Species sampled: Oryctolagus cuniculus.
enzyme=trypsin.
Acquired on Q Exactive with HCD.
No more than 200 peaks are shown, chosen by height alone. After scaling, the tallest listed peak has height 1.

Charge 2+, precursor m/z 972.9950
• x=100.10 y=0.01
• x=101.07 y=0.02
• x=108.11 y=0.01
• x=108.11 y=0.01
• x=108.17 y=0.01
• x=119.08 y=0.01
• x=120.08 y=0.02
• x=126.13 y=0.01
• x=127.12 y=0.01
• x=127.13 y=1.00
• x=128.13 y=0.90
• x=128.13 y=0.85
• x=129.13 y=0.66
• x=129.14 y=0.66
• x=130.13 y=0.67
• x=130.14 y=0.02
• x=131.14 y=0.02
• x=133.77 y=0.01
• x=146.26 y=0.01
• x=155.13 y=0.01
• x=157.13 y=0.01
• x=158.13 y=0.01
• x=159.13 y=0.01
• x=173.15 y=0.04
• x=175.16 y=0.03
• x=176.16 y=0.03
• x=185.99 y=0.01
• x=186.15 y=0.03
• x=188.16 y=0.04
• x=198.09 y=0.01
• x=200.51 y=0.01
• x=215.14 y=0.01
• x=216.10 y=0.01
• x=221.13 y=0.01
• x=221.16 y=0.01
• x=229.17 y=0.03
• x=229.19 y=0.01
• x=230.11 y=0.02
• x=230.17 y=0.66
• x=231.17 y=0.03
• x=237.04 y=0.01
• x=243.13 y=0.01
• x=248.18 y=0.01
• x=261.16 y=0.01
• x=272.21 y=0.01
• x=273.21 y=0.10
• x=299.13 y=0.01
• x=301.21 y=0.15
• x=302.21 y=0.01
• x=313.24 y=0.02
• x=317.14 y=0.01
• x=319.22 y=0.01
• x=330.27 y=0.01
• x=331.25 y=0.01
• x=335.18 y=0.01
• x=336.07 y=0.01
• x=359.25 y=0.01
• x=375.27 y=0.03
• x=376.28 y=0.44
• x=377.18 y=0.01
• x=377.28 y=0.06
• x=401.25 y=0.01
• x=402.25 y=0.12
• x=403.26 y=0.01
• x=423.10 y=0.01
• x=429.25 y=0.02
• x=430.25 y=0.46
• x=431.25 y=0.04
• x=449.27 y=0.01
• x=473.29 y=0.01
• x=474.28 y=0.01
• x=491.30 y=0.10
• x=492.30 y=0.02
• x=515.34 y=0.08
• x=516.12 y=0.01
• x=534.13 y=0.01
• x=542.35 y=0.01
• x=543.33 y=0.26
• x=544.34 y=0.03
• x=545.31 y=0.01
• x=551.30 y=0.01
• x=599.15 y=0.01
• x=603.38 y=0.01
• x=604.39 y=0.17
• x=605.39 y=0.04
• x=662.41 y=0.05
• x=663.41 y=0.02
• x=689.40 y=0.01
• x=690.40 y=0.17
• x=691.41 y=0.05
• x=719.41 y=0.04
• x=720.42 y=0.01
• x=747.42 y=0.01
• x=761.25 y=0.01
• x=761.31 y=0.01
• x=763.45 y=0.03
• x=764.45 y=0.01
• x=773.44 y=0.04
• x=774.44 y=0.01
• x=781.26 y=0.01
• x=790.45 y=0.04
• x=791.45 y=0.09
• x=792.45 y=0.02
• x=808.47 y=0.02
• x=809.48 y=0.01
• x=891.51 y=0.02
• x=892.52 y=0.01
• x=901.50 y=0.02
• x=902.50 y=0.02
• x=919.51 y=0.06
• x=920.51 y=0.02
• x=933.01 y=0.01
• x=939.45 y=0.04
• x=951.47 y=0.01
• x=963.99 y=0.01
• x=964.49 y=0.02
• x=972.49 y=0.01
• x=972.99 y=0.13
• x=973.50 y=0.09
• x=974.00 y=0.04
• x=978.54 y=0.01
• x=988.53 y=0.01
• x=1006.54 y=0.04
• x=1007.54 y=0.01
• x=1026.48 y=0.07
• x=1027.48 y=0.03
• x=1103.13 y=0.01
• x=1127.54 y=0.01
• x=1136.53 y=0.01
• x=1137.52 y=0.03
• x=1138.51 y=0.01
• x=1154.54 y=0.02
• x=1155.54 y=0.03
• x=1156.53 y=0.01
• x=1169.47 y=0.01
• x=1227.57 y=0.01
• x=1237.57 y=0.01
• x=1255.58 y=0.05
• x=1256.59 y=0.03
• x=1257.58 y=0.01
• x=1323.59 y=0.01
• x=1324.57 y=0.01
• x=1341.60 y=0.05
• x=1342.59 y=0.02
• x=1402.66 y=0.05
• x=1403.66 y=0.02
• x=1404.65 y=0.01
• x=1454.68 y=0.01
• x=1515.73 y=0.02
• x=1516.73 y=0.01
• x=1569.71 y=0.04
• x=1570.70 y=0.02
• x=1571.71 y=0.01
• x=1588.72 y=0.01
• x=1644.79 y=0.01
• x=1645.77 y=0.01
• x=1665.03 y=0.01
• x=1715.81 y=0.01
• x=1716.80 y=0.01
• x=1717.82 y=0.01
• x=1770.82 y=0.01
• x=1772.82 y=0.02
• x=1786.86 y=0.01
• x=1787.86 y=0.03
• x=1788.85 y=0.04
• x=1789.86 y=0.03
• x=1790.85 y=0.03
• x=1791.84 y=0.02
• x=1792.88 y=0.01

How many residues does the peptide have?
13 residues in total.

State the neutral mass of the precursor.
The expression (m/z − 1.00728) × 2 evaluates to 1943.975 Da.

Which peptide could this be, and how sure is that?
* [+229.1629]-AELFTQSC[+45.9877]ADLDK[+229.1629] (confident, 99%)

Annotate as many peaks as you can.
  101.07 immonium Q
  120.08 immonium F
  126.13 tag reporter
  127.12 tag reporter
  127.13 tag reporter
  128.13 tag reporter
  128.13 tag reporter
  129.13 tag reporter
  129.14 tag reporter
  130.13 tag reporter
  130.14 tag reporter
  131.14 tag reporter
  198.09 QS-H2O internal
  215.14 EL-CO internal
  216.10 QS internal
  230.11 TQ internal
  230.17 tag ion
  231.17 tag ion iso1
  237.04 SC[+45.9877] internal
  243.13 EL internal
  261.16 LF internal
  273.21 a1
  299.13 TQS-H2O internal
  301.21 b1
  302.21 b1 iso1
  317.14 TQS internal
  336.07 C[+45.9877]AD internal
  359.25 y1-NH3
  376.28 y1
  377.18 FTQ internal
  377.28 y1 iso1
  402.25 a2
  403.26 a2 iso1
  423.10 SC[+45.9877]AD internal
  430.25 b2
  431.25 b2 iso1
  473.29 y2-H2O
  474.28 y2-NH3
  491.30 y2
  492.30 y2 iso1
  515.34 a3
  543.33 b3
  544.34 b3 iso1
  604.39 y3
  605.39 y3 iso1
  662.41 a4
  663.41 a4 iso1
  690.40 b4
  691.41 b4 iso1
  719.41 y4
  720.42 y4 iso1
  763.45 a5
  764.45 a5 iso1
  773.44 b5-H2O
  774.44 b5-H2O iso1
  790.45 y5
  791.45 b5
  792.45 b5 iso1
  891.51 a6
  892.52 a6 iso1
  901.50 b6-H2O
  902.50 b6-H2O iso1
  919.51 b6
  920.51 b6 iso1
  939.45 y6
  963.99 prec-H2O²⁺
  964.49 prec-NH3²⁺
  972.99 prec²⁺
  973.50 prec²⁺ iso1
  974.00 prec²⁺ iso2
  978.54 a7
  988.53 b7-H2O
  1006.54 b7
  1007.54 b7 iso1
  1026.48 y7
  1027.48 y7 iso1
  1127.54 a8
  1136.53 y8-H2O
  1137.52 b8-H2O
  1154.54 y8
  1155.54 b8
  1156.53 b8 iso1
  1237.57 y9-H2O
  1255.58 y9
  1256.59 y9 iso1
  1257.58 y9 iso2
  1323.59 b10-H2O
  1324.57 b10-NH3
  1341.60 b10
  1342.59 b10 iso1
  1402.66 y10
  1403.66 y10 iso1
  1454.68 b11
  1515.73 y11
  1516.73 y11 iso1
  1569.71 b12
  1570.70 b12 iso1
  1571.71 b12 iso2
  1644.79 y12

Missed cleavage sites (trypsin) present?
Missed cleavages: none.

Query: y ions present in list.
y1, y2, y3, y4, y5, y6, y7, y8, y9, y10, y11 and y12.